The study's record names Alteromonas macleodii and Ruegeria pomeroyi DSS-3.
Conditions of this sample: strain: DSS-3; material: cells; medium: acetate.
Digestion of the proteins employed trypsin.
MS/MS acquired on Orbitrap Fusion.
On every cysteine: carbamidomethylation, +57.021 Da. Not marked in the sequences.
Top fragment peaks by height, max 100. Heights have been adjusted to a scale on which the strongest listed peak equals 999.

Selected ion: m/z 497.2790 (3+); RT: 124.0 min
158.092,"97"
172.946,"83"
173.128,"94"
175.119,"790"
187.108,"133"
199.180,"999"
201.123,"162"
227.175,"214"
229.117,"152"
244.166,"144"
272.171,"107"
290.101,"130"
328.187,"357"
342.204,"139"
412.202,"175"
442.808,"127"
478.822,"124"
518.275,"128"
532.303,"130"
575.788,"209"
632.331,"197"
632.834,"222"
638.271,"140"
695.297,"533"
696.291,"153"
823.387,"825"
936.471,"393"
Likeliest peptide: LLLDVIKDEFER
Certainty: very high, 99%
Modifications: none; Molecular formula: C68H112N16O21; Calculated mass: 1488.8188 Da; Error: -2.4 ppm; Protein match: Transcriptional regulator, MarR family (SPO1267, Q5LTZ3); Location: 17-28; Species: Ruegeria pomeroyi; Measured neutral mass: 1488.815 Da
Assignments: 199.180 (a2) | 823.387 (y6) | 175.119 (y1) | 695.297 (y5) | 936.471 (y7) | 328.187 (internal LDV) | 632.834 (y10(2+)+i) | 227.175 (b2) | 575.788 (y9(2+)) | 632.331 (y10(2+)) | 412.202 (y6(2+)) | 201.123 (internal LD-CO) | 229.117 (internal LD) | 342.204 (internal LLD) | 518.275 (y8(2+)) | 158.092 (y1-NH3)